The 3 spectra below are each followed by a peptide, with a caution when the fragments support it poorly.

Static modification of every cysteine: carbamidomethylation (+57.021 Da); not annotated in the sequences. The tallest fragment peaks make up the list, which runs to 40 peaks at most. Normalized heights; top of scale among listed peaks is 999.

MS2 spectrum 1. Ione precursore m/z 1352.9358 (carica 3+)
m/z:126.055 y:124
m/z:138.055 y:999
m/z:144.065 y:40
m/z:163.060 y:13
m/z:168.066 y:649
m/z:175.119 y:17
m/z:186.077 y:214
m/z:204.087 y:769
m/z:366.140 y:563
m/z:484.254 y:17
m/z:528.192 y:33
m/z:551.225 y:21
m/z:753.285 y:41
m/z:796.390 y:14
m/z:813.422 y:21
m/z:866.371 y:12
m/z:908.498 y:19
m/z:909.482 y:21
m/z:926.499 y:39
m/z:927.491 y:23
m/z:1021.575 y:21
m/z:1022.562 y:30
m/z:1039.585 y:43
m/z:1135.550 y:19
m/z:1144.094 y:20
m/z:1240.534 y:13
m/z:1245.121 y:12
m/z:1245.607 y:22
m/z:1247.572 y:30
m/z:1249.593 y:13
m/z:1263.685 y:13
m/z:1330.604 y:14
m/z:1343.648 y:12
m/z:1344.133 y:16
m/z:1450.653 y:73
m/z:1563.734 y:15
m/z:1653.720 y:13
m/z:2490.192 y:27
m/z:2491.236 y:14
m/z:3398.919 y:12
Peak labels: no ion series assigned
Candidate sequences: no confident match

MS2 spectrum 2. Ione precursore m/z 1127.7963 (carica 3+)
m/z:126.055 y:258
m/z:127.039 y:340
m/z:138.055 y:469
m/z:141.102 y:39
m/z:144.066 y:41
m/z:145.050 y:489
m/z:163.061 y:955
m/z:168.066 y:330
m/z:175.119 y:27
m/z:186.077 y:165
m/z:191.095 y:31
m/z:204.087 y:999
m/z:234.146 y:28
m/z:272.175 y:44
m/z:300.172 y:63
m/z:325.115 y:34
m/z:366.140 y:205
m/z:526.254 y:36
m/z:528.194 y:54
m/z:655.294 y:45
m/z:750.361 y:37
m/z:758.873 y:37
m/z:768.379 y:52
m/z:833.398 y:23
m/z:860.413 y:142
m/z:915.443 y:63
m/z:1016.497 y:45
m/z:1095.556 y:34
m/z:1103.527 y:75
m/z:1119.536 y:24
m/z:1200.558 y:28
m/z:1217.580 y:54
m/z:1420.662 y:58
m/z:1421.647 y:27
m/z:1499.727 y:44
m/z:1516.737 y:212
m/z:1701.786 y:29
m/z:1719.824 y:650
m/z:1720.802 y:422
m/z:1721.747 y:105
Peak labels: [(138.055, "HexNAc fragment oxonium"), (144.066, "HexNAc fragment oxonium"), (168.066, "HexNAc-2H2O oxonium"), (186.077, "HexNAc-H2O oxonium"), (204.087, "HexNAc oxonium"), (234.146, "y2"), (272.175, "a2"), (300.172, "b2"), (366.140, "HexHexNAc oxonium"), (526.254, "y4"), (528.194, "Hex2HexNAc oxonium"), (655.294, "y5"), (750.361, "y6-H2O"), (758.873, "Y0++"), (768.379, "y6"), (860.413, "Y1++"), (915.443, "y7"), (1016.497, "y8"), (1103.527, "y9"), (1200.558, "y10-NH3"), (1217.580, "y10"), (1516.737, "Y0"), (1719.824, "Y1")]
Candidate sequences:
1) LWN(HexNAc2Hex9)STFLEEYSK - good, 90%
Calculated mass: 3380.3587 Da; Matched intensity: 57%; Bonds covered: 8 of 11; Protein match: Integrin alpha-6 (ITGA6, P23229); Order taken from the database: L1-W2, E9-Y10, S11-K12

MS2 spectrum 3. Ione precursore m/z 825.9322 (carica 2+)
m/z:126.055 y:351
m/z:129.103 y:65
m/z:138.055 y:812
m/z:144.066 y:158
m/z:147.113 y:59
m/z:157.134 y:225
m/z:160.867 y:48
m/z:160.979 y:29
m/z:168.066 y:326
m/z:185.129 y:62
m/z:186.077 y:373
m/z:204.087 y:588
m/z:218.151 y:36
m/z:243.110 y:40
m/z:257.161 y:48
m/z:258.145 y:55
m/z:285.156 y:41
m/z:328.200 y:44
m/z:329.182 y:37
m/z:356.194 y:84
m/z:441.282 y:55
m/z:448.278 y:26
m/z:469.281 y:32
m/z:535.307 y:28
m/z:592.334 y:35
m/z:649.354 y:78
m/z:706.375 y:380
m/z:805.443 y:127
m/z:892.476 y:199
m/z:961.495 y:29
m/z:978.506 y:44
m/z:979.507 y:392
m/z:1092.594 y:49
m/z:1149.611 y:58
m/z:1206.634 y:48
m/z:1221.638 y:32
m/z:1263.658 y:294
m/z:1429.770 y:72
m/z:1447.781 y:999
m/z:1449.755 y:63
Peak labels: [(129.103, "y1-H2O"), (138.055, "HexNAc fragment oxonium"), (144.066, "HexNAc fragment oxonium"), (147.113, "y1"), (157.134, "a2"), (168.066, "HexNAc-2H2O oxonium"), (185.129, "b2"), (186.077, "HexNAc-H2O oxonium"), (204.087, "HexNAc oxonium"), (258.145, "internal GLS"), (285.156, "internal IGGG"), (328.200, "a5"), (356.194, "b5"), (441.282, "a6"), (448.278, "y4"), (469.281, "b6"), (535.307, "y5"), (592.334, "y6"), (649.354, "y7"), (706.375, "y8"), (805.443, "y9"), (892.476, "y10"), (961.495, "y11-H2O"), (979.507, "y11"), (1092.594, "y12"), (1149.611, "y13"), (1206.634, "y14"), (1263.658, "y15"), (1447.781, "Y0")]
Candidate sequences:
1) AIGGGLSSVGGGSSTIK plus O-linked sugar of composition HexNAc1 (+203.079 Da), site not determined - good, 90%

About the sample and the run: Organism(s): Homo sapiens. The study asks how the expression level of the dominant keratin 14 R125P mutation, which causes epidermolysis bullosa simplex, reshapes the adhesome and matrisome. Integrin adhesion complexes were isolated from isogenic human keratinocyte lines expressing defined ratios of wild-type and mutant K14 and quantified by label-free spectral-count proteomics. Experimental condition: material: integrin adhesion complexes from keratinocytes; time: 72 h culture; extract: DTBP-crosslinked integrin adhesion complex isolation, in-gel trypsin digestion. Digested with trypsin. Measurements were performed with Q Exactive HF as the instrument.